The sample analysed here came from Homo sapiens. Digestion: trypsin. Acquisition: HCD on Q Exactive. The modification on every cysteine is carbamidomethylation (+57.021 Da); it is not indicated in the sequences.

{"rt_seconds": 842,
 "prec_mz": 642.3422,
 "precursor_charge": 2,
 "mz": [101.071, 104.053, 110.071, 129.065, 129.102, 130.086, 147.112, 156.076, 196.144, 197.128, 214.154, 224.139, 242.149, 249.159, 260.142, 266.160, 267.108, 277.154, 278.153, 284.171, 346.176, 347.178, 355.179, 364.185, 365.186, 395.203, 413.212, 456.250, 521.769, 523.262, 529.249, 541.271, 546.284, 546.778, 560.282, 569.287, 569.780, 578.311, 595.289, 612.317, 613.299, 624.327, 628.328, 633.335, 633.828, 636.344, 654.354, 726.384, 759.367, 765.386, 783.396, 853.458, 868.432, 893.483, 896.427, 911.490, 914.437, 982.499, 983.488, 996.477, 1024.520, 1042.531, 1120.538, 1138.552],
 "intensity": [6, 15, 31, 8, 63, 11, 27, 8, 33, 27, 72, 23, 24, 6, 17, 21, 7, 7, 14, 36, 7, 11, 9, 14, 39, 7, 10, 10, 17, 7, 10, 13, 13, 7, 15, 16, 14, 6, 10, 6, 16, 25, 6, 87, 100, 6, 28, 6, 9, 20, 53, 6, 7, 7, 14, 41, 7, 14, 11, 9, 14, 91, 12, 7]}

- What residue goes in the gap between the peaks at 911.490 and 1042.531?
  That is a gap of 131.041, so it matches methionine (M) (residue mass 131.040).

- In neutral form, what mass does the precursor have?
  Using (m/z − 1.00728) × 2, the mass is 1282.670 Da.

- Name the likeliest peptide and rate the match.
  QIMKEIQEHK [0.99]

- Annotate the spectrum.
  {"147.11": "y1", "284.17": "y2", "413.21": "y3", "541.27": "y4", "654.35": "y5", "783.40": "y6", "911.49": "y7", "456.25": "y7^2", "1042.53": "y8", "521.77": "y8^2", "578.31": "y9^2", "242.15": "b2", "569.29": "b9^2", "129.10": "y1-H2O", "130.09": "y1-NH3", "266.16": "y2-H2O", "395.20": "y3-H2O", "523.26": "y4-H2O", "636.34": "y5-H2O", "765.39": "y6-H2O", "893.48": "y7-H2O", "1024.52": "y8-H2O", "224.14": "b2-H2O", "355.18": "b3-H2O", "612.32": "b5-H2O", "613.30": "b5-NH3", "726.38": "b6-NH3", "853.46": "b7-H2O", "982.50": "b8-H2O", "983.49": "b8-NH3", "1120.54": "b9-NH3", "560.28": "b9-H2O^2", "101.07": "a1", "214.15": "a2", "633.34": "precursor-H2O^2", "633.83": "precursor-NH3^2", "260.14": "int(MK)", "267.11": "int(EH)", "104.05": "M immonium", "110.07": "H immonium"}

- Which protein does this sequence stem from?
  Septin-7 (SEPTIN7, Q16181), residues 210 to 219.

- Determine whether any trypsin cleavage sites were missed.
  1, namely after K4.

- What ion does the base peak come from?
  The ion precursor-NH3^2 accounts for m/z 633.828: the whole peptide after loss of ammonia.